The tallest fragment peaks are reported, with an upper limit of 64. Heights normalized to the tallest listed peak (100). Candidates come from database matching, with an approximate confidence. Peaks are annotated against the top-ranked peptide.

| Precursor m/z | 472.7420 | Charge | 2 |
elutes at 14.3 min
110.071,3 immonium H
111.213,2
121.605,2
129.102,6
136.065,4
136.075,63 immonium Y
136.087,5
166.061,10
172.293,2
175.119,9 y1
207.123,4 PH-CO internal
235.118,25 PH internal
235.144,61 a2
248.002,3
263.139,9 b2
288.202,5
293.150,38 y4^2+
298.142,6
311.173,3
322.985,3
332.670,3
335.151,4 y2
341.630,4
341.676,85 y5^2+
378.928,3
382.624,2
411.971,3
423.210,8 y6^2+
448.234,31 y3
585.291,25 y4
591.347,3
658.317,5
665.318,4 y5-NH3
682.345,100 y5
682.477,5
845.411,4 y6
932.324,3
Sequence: VYPHLC(cam)R
Certainty: 0.99
Mods: carbamidomethylation on C6 | Molecular formula: C42H65N13O10S | Mass error: -0.4 ppm | Explained intensity: 86% | Bond coverage: 6 of 6 | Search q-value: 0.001 | Observed mass: 943.469 Da | Stretches of unproven order: none

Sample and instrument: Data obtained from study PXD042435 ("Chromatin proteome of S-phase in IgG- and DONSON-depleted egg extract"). Taxon: Xenopus laevis. Protein cleavage by trypsin. Data acquired on Orbitrap Fusion Lumos.